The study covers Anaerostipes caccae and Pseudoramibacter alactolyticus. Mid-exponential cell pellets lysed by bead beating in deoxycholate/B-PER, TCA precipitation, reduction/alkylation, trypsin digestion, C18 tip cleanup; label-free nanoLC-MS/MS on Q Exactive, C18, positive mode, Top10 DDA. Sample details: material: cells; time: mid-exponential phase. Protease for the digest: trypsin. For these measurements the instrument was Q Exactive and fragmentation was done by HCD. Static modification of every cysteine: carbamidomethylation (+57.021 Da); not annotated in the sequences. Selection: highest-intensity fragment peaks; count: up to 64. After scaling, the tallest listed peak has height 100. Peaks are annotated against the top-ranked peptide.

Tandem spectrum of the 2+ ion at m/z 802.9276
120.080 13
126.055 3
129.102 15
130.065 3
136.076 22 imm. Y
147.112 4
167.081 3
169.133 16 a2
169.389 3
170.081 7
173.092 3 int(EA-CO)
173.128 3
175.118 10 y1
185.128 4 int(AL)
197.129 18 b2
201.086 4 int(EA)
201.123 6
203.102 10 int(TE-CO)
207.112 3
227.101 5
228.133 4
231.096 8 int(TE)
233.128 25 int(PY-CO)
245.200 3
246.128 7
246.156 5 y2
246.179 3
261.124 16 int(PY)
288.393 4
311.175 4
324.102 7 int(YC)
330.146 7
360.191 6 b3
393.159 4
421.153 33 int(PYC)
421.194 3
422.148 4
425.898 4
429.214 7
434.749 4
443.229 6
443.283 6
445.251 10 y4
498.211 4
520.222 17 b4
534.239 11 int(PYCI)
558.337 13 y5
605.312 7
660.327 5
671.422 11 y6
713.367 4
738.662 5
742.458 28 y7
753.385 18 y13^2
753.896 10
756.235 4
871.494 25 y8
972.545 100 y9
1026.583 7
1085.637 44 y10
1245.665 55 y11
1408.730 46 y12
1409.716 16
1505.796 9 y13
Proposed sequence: VPYCITEALIQAAR - 99%
PTMs: only the fixed ones
Formula: C71H117N19O21S
Precursor mass error: +0.9 ppm
Share of listed intensity explained: 74%
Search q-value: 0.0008
Neutral mass: 1603.841 Da